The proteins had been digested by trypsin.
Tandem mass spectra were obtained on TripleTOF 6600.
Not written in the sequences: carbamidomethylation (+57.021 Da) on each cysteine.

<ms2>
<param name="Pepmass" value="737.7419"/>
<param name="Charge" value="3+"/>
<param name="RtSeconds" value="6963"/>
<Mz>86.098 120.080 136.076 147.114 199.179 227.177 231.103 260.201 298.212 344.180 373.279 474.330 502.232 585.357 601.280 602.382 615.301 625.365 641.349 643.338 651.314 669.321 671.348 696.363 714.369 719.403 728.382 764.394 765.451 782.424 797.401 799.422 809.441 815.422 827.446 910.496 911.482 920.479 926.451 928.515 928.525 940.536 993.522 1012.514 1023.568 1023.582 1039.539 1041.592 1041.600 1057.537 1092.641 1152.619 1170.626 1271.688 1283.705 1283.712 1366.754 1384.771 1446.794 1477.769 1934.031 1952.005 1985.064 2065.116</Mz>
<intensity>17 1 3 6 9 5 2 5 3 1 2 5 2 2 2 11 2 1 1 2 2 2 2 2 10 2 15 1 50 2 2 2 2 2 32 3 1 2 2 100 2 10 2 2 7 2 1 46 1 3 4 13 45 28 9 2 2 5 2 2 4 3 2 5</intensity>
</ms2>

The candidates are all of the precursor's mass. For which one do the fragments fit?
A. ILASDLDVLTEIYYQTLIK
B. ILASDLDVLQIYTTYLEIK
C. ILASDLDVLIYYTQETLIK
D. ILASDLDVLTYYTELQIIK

A, sequence ILASDLDVLTEIYYQTLIK.

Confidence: 0.98
Assigned peaks: immonium L/I 86.098, immonium Y 136.076, y1 147.114, a2 199.179, b2 227.177, y2 260.201, b3 298.212, LTE internal 344.180, y3 373.279, y4 474.330, y5-NH3 585.357, y5 602.382, b7 728.382, y6 765.451, b8-H2O 809.441, b8 827.446, y7-H2O 910.496, y7-NH3 911.482, y7 928.515, b9 940.536, b10-H2O 1023.568, y8-H2O 1023.582, b10 1041.592, y8 1041.600, b11-H2O 1152.619, b11 1170.626, y10 1271.688, b12 1283.712, y11-H2O 1366.754, y11 1384.771, b13 1446.794, b17-H2O 1934.031, b17 1952.005, y17 1985.064, b18 2065.116